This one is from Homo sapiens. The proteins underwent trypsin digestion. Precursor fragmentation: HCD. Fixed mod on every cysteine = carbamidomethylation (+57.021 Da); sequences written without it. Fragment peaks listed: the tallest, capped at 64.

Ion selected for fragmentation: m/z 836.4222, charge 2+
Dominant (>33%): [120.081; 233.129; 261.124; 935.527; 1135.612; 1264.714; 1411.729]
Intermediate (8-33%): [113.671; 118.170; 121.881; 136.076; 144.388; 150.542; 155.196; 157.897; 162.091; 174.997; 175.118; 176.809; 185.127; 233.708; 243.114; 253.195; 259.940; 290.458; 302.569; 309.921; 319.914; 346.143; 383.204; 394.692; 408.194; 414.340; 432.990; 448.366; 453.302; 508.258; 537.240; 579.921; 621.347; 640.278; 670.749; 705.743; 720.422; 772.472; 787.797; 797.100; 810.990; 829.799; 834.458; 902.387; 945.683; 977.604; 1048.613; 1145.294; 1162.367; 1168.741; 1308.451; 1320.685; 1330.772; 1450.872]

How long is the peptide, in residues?
Residues: 14.

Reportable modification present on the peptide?
Yes, it bears acetylation on the N-terminus.

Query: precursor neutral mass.
Take the m/z, subtract 1.00728, multiply what remains by 2, and you get 1670.830 Da.

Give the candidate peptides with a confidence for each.
[Acetyl]-FAFESITNVIFGER
P(correct): 99%

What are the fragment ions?
120.081: immonium F, 162.091: a1, 175.118: y1, 233.129: a2, 243.114: b2-H2O, 261.124: b2, 408.194: b3, 508.258: y4, 537.240: b4, 621.347: y5, 720.422: y6, 834.458: y7, 1135.612: y10, 1411.729: y12